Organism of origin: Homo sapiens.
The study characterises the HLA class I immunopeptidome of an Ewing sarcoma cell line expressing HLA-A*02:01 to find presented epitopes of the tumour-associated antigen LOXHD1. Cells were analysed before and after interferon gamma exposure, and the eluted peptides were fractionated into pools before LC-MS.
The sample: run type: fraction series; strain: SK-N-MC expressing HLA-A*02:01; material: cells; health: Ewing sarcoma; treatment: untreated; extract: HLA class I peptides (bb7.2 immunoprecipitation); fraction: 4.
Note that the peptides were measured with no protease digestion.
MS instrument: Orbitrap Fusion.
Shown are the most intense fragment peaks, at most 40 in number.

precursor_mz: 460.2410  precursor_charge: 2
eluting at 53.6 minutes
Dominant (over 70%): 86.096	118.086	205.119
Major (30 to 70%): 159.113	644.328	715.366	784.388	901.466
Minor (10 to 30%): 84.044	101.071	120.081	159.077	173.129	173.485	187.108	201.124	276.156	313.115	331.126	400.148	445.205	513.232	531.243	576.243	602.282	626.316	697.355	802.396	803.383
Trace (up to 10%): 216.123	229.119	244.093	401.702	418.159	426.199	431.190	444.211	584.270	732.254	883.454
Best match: LSDQSLASV [55%]; ISDQSIASV [30%]; EKEGSALSV [10%]
Neutral mass: 918.467 Da
Peak identities, assuming the first: 118.086 = y1, 205.119 = y2, 276.156 = y3, 201.124 = b2, 444.211 = b4, 531.243 = b5, 644.328 = b6, 715.366 = b7, 802.396 = b8, 187.108 = y2-H2O, 426.199 = b4-H2O, 513.232 = b5-H2O, 626.316 = b6-H2O, 697.355 = b7-H2O, 784.388 = b8-H2O, 173.129 = a2, 159.077 = AS internal, 244.093 = DQ internal, 313.115 = SDQ-H2O internal, 331.126 = SDQ internal, 418.159 = SDQS internal, 84.044 = imm Q-NH3, 86.096 = imm L/I, 101.071 = imm Q